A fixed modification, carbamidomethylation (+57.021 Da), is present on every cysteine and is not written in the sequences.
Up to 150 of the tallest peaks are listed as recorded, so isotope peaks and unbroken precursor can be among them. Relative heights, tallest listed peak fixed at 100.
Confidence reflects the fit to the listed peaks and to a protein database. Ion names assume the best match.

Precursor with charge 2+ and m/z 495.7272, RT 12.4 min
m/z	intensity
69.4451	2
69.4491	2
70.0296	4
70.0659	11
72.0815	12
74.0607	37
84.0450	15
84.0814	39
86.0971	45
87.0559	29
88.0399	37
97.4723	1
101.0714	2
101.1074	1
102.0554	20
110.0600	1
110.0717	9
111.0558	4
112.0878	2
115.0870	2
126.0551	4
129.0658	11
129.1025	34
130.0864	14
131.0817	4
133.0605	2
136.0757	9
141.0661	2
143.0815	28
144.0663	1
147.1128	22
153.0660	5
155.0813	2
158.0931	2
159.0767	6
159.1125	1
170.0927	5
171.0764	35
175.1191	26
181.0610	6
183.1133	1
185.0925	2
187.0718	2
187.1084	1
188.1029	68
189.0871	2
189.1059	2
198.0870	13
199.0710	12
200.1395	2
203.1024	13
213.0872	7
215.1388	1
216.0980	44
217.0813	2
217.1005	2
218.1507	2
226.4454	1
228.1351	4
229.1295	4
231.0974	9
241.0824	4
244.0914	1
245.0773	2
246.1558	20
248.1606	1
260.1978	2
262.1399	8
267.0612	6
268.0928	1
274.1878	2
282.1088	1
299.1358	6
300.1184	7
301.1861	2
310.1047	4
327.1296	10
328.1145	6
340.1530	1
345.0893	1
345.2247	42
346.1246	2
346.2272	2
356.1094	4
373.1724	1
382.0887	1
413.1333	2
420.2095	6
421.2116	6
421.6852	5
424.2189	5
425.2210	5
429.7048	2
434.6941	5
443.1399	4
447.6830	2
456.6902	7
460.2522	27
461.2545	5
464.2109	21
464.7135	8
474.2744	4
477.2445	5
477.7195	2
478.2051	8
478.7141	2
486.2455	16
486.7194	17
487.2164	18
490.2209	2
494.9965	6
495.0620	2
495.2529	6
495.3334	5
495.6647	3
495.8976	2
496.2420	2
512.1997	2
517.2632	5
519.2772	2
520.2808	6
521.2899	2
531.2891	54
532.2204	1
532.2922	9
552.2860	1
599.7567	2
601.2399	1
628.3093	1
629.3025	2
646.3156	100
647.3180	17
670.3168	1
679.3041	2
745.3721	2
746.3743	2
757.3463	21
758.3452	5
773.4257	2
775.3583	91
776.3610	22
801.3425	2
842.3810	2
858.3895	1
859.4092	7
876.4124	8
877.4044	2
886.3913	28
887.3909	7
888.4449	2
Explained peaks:
175.1191 y1 +R
246.1558 y2 +A
345.2247 y3 +V
460.2522 y4 +D
531.2891 y5 +A
646.3156 y6 +D
775.3583 y7 +E
876.4124 y8 +T
216.0980 b2 +NT
158.0931 y1-NH3
229.1295 y2-NH3
628.3093 y6-H2O
757.3463 y7-H2O
858.3895 y8-H2O
429.7048 y8-H2O^2
198.0870 b2-H2O
199.0710 b2-NH3
327.1296 b3-H2O
328.1145 b3-NH3
443.1399 b4-NH3
87.0559 a1
188.1029 a2
486.7194 p-H2O^2
487.2164 p-NH3^2
159.0767 internal-DA-CO
187.0718 internal-DA
203.1024 internal-TE-CO
213.0872 internal-TE-H2O
217.0813 internal-ED-CO
231.0974 internal-TE
245.0773 internal-ED
346.1246 internal-TED
72.0815 imm(V)
74.0607 imm(T)
84.0450 imm(E-H2O)
88.0399 imm(D)
102.0554 imm(E)
112.0878 imm(R-NH3)
189.1059 a2 M+1
217.1005 b2 M+1
346.2272 y3 M+1
461.2545 y4 M+1
532.2922 y5 M+1
647.3180 y6 M+1
758.3452 y7-H2O M+1
776.3610 y7 M+1
Proposed peptide: NTEDADVAR (99%)
Elemental formula: C38H63N13O18 | Calculated monoisotopic mass: 989.4414 Da | Cleavages seen: 8 of 8 | Observed mass: 989.440 Da

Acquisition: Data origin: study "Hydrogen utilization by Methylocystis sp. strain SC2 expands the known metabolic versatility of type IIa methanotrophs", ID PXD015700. Taxonomy: Methylocystis hydrogenophila. The study tests whether the type IIa methanotroph Methylocystis sp. strain SC2 can use hydrogen together with methane to raise biomass and protein yield. Cultures were grown at different CH4/O2 ratios with or without added H2, and their proteomes were compared by label-free proteomics. Sample conditions: strain: SC2; material: cells. Proteins were digested with trypsin. Instrument for these spectra: Q Exactive.